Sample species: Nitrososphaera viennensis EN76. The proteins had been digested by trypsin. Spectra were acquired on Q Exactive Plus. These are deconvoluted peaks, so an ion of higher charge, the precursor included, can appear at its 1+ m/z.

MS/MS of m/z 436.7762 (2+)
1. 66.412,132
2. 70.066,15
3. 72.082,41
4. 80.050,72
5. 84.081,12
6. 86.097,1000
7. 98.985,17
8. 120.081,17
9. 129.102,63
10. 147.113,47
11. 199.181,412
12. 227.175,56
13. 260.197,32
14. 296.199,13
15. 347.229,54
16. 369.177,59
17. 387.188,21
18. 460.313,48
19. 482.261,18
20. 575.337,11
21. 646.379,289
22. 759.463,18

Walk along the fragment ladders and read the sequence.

The precursor at m/z 436.7762, charge 2+, has a neutral mass of 871.538 Da.

y ions, from the C-terminus, starting at water plus a proton (19.018):
y1 147.113: +128.095 = K
y2 260.197: +113.084 = L/I
y3 347.229: +87.032 = S
y4 460.313: +113.084 = L/I
y5 575.337: +115.024 = D
y6 646.379: +71.042 = A
y7 759.463: +113.084 = L/I
Beyond the last y ion, up to the whole peptide (MH+): 113.08 = L/I

So the match is LIADLSLK, and its mass works out to 871.538 Da. Caveat: nothing in these steps tells L from I.

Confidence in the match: 99%
Explained peaks: immonium L/I = 86.097; a2 = 199.181; y6 = 646.379; y1-H2O = 129.102; b2 = 227.175; y3 = 347.229; y4 = 460.313; y1 = 147.113; y2 = 260.197; internal ADLS = 387.188; y7 = 759.463; immonium K-NH3 = 84.081; y5 = 575.337